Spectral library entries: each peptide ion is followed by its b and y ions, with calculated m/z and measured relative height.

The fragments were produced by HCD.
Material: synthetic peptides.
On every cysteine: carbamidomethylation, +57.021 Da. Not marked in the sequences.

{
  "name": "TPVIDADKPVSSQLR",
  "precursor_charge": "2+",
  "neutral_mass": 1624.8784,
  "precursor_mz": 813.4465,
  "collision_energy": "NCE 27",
  "peakList": [[175.119, 91, "y1"], [199.108, 150, "b2"], [298.176, 530, "b3"], [411.260, 160, "b4"], [526.287, 260, "b5"], [590.326, 85, "y5"], [608.320, 191, "y11^2+"], [664.862, 289, "y12^2+"], [712.351, 199, "b7"], [714.396, 195, "y13^2+"], [762.923, 519, "y14^2+"], [786.447, 999, "y7"], [840.446, 233, "b8"], [914.542, 338, "y8"], [1029.569, 216, "y9"], [1100.606, 410, "y10"], [1215.633, 657, "y11"], [1328.717, 316, "y12"], [1427.785, 155, "y13"]]
}

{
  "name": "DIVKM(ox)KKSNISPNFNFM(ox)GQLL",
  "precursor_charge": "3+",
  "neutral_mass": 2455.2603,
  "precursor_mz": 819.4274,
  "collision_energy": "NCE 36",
  "peakList": [[132.102, 364, "y1"], [229.118, 936, "b2"], [245.186, 833, "y2"], [328.187, 208, "b3"], [456.282, 53, "b4"], [530.795, 84, "b9^2+"], [587.337, 166, "b10^2+"], [630.853, 493, "b11^2+"], [679.379, 67, "b12^2+"], [736.401, 416, "b13^2+"], [809.935, 436, "b14^2+"], [866.956, 999, "b15^2+"], [940.490, 378, "b16^2+"], [1260.698, 84, "b11"]]
}

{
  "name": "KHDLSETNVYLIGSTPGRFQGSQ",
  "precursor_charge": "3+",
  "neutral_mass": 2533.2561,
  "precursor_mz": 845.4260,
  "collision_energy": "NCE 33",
  "peakList": [[147.076, 349, "y1"], [234.108, 70, "y2"], [266.161, 59, "b2"], [291.130, 41, "y3"], [381.188, 34, "b3"], [406.201, 13, "b7^2+"], [419.188, 11, "y4"], [438.720, 189, "y8^2+"], [463.222, 233, "b8^2+"], [489.244, 14, "y9^2+"], [494.272, 91, "b4"], [512.757, 441, "b9^2+"], [566.257, 33, "y5"], [581.304, 24, "b5"], [594.288, 307, "b10^2+"], [650.830, 265, "b11^2+"], [707.372, 66, "b12^2+"], [710.347, 52, "b6"], [722.358, 19, "y6"], [735.883, 24, "b13^2+"], [779.379, 87, "y7"], [811.394, 42, "b7"], [876.432, 999, "y8"], [878.449, 76, "b16^2+"], [925.437, 169, "b8"], [977.480, 142, "y9"], [977.487, 142, "y18^2+"], [1024.506, 312, "b9"], [1064.512, 174, "y10"], [1121.533, 551, "y11"], [1135.058, 49, "y21^2+"], [1187.569, 169, "b10"], [1203.588, 21, "y22^2+"], [1234.617, 147, "y12"], [1300.653, 113, "b11"], [1347.702, 24, "y13"], [1413.737, 21, "b12"]]
}

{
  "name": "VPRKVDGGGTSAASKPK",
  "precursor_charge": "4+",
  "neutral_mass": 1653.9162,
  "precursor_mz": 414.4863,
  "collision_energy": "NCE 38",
  "peakList": [[147.113, 117, "y1"], [197.128, 16, "b2"], [230.150, 25, "y4^2+"], [241.166, 7, "b4^2+"], [244.166, 999, "y2"], [265.668, 57, "y5^2+"], [270.492, 2, "b8^3+"], [290.700, 13, "b5^2+"], [301.187, 15, "y6^2+"], [344.703, 8, "y7^2+"], [348.214, 24, "b6^2+"], [353.230, 31, "b3"], [372.261, 95, "y3"], [376.724, 17, "b7^2+"], [395.227, 4, "y8^2+"], [405.235, 30, "b8^2+"], [423.738, 3, "y9^2+"], [433.746, 78, "b9^2+"], [459.293, 255, "y4"], [480.759, 3, "y11^2+"], [481.325, 56, "b4"], [484.270, 58, "b10^2+"], [519.290, 55, "y16^3+"], [527.786, 43, "b11^2+"], [530.330, 292, "y5"], [563.304, 7, "b12^2+"], [580.393, 19, "b5"], [601.367, 80, "y6"], [688.399, 28, "y7"], [695.420, 42, "b6"], [752.441, 12, "b7"], [789.446, 3, "y8"], [809.463, 18, "b8"], [866.484, 36, "b9"], [967.532, 5, "b10"]]
}

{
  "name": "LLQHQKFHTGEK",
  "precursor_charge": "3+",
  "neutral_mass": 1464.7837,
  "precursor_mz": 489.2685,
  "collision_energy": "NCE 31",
  "peakList": [[147.113, 805, "y1"], [227.175, 278, "b2"], [333.177, 126, "y3"], [434.225, 407, "y4"], [556.286, 999, "y9^2+"], [571.283, 297, "y5"], [620.315, 671, "y10^2+"], [660.346, 275, "b11^2+"], [676.857, 786, "y11^2+"]]
}

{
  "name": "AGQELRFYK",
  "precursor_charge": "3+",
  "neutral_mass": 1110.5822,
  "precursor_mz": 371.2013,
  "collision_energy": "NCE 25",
  "peakList": [[129.066, 123, "b2"], [147.113, 346, "y1"], [257.124, 15, "b3"], [307.176, 15, "y4^2+"], [310.176, 35, "y2"], [363.719, 73, "y5^2+"], [428.240, 122, "y6^2+"], [457.245, 25, "y3"], [492.269, 152, "y7^2+"], [520.780, 999, "y8^2+"], [613.346, 29, "y4"], [655.352, 5, "b6"], [726.430, 75, "y5"], [855.472, 109, "y6"]]
}

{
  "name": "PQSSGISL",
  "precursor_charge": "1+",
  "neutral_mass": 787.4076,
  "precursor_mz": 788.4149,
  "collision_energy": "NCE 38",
  "peakList": [[132.102, 16, "y1"], [219.134, 111, "y2"], [226.119, 999, "b2"], [313.151, 362, "b3"], [400.183, 56, "b4"], [457.204, 129, "b5"], [476.271, 8, "y5"], [570.288, 31, "b6"], [657.320, 15, "b7"]]
}

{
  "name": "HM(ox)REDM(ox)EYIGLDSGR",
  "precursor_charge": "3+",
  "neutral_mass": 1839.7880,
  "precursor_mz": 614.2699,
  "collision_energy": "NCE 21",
  "peakList": [[319.172, 230, "y3"], [343.140, 211, "b5^2+"], [434.199, 131, "y4"], [481.179, 172, "b7^2+"], [547.283, 128, "y5"], [562.710, 645, "b8^2+"], [604.305, 866, "y6"], [619.252, 999, "b9^2+"], [647.763, 235, "b10^2+"], [717.389, 293, "y7"], [761.819, 311, "b12^2+"], [778.854, 53, "y13^2+"], [852.372, 172, "y14^2+"], [880.452, 44, "y8"]]
}

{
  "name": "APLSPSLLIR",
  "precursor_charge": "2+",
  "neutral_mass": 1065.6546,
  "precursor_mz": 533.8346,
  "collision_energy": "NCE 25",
  "peakList": [[169.097, 425, "b2"], [175.119, 38, "y1"], [282.181, 248, "b3"], [288.203, 20, "y2"], [301.205, 1, "y5^2+"], [349.732, 201, "y6^2+"], [369.213, 451, "b4"], [393.248, 40, "y7^2+"], [401.287, 21, "y3"], [449.790, 24, "y8^2+"], [466.266, 8, "b5"], [498.316, 999, "y9^2+"], [514.371, 13, "y4"], [553.298, 4, "b6"], [601.403, 34, "y5"], [666.382, 5, "b7"], [698.456, 827, "y6"], [779.466, 8, "b8"], [785.488, 552, "y7"], [892.550, 8, "b9"], [898.572, 328, "y8"], [995.625, 18, "y9"]]
}

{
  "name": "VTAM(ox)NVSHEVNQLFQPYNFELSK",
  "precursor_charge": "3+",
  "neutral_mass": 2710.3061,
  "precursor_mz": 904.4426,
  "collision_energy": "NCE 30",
  "peakList": [[147.113, 35, "y1"], [201.123, 83, "b2"], [234.145, 78, "y2"], [347.229, 72, "y3"], [419.196, 16, "b4"], [476.271, 84, "y4"], [493.224, 86, "b9^2+"], [499.253, 123, "y8^2+"], [533.239, 30, "b5"], [542.758, 58, "b10^2+"], [599.780, 181, "b11^2+"], [623.340, 76, "y5"], [632.307, 49, "b6"], [663.809, 405, "b12^2+"], [720.351, 129, "b13^2+"], [737.383, 135, "y6"], [856.398, 49, "b8"], [900.446, 95, "y7"], [985.441, 131, "b9"], [997.499, 999, "y8"], [1084.509, 190, "b10"], [1125.557, 85, "y9"], [1198.552, 131, "b11"], [1239.592, 15, "b21^2+"], [1272.626, 212, "y10"], [1326.611, 90, "b12"], [1385.710, 49, "y11"], [1439.695, 48, "b13"], [1586.763, 16, "b14"]]
}

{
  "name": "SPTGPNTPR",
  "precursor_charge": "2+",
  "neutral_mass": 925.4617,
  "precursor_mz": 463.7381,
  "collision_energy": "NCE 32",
  "peakList": [[175.119, 37, "y1"], [185.092, 304, "b2"], [272.172, 116, "y2"], [286.140, 72, "b3"], [292.661, 327, "y5^2+"], [321.172, 106, "y6^2+"], [343.161, 63, "b4"], [371.696, 60, "y7^2+"], [373.219, 80, "y3"], [420.222, 477, "y8^2+"], [487.262, 122, "y4"], [584.315, 521, "y5"], [641.337, 999, "y6"], [742.384, 879, "y7"], [752.357, 68, "b8"], [839.437, 29, "y8"]]
}

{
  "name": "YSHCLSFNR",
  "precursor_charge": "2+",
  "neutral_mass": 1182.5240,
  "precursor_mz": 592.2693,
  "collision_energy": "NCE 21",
  "peakList": [[175.119, 27, "y1"], [251.103, 28, "b2"], [289.162, 20, "y2"], [388.162, 114, "b3"], [436.230, 34, "y3"], [467.222, 999, "y7^2+"], [510.738, 154, "y8^2+"], [523.262, 133, "y4"], [548.192, 72, "b4"], [636.346, 124, "y5"], [661.276, 79, "b5"], [748.308, 25, "b6"], [796.377, 248, "y6"], [933.436, 58, "y7"], [1009.420, 20, "b8"]]
}

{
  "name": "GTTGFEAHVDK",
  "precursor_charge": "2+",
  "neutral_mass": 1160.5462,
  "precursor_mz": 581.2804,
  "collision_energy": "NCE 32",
  "peakList": [[147.113, 270, "y1"], [159.076, 491, "b2"], [260.124, 17, "b3"], [262.140, 478, "y2"], [285.156, 5, "y5^2+"], [317.146, 49, "b4"], [349.677, 17, "y6^2+"], [361.208, 316, "y3"], [401.180, 19, "b8^2+"], [423.211, 303, "y7^2+"], [451.722, 285, "y8^2+"], [464.214, 20, "b5"], [498.267, 455, "y4"], [502.246, 628, "y9^2+"], [508.228, 7, "b10^2+"], [552.770, 57, "y10^2+"], [569.304, 600, "y5"], [593.257, 10, "b6"], [664.294, 13, "b7"], [698.347, 754, "y6"], [801.353, 66, "b8"], [845.415, 502, "y7"], [900.421, 46, "b9"], [902.437, 999, "y8"], [1003.484, 485, "y9"], [1015.448, 42, "b10"]]
}